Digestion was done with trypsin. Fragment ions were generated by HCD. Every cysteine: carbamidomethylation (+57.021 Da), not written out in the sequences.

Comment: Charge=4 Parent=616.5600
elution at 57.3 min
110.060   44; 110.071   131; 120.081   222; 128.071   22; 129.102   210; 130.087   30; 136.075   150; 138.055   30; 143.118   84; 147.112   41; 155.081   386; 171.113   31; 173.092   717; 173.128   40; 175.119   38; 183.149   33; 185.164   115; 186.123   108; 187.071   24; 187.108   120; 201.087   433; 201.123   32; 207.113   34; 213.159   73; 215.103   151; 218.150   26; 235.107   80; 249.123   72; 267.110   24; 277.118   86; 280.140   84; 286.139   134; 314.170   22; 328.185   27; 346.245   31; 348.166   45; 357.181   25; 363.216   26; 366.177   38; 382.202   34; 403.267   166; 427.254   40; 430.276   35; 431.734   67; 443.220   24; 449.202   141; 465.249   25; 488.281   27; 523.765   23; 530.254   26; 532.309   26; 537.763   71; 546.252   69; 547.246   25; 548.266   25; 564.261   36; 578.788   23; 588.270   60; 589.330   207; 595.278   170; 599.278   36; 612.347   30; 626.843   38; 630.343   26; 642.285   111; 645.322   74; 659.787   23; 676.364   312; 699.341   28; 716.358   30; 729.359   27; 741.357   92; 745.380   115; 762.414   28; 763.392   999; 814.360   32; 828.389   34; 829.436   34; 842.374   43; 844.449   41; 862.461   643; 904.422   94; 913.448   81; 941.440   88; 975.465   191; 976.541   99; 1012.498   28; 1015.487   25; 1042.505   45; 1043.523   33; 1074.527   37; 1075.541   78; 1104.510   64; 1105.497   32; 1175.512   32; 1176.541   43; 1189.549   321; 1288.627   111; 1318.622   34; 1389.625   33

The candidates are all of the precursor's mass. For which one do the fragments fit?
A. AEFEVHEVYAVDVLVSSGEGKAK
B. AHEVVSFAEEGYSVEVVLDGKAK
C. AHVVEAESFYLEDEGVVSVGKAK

AEFEVHEVYAVDVLVSSGEGKAK, candidate A. Matched b and y ion counts: 18 for A, 4 for B and 4 for C.

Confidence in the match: 90%
Peak identities:
* 147.112 = y1
* 218.150 = y2
* 346.245 = y3
* 403.267 = y4
* 532.309 = y5
* 589.330 = y6
* 676.364 = y7
* 763.392 = y8
* 382.202 = y8^2
* 862.461 = y9
* 431.734 = y9^2
* 488.281 = y10^2
* 201.087 = b2
* 842.374 = b7
* 941.440 = b8
* 1104.510 = b9
* 588.270 = b10^2
* 1389.625 = b12
* 129.102 = y1-H2O
* 130.087 = y1-NH3
* 201.123 = y2-NH3
* 745.380 = y8-H2O
* 844.449 = y9-H2O
* 348.166 = b6-H2O^2
* 173.092 = a2
* 143.118 = internal-AV-CO
* 171.113 = internal-AV
* 185.164 = internal-VL-CO
* 186.123 = internal-GK
* 187.071 = internal-GE
* 187.108 = internal-VS
* 207.113 = internal-YA-CO
* 213.159 = internal-VL
* 215.103 = internal-VD
* 235.107 = internal-YA
* 249.123 = internal-EF-CO
* 267.110 = internal-HE
* 277.118 = internal-EF
* 286.139 = internal-AVD
* 314.170 = internal-VDV
* 328.185 = internal-DVL
* 366.177 = internal-EVH
* 427.254 = internal-VDVL
* 449.202 = internal-YAVD
* 465.249 = internal-VHEV
* 110.071 = H immonium
* 120.081 = F immonium
* 136.075 = Y immonium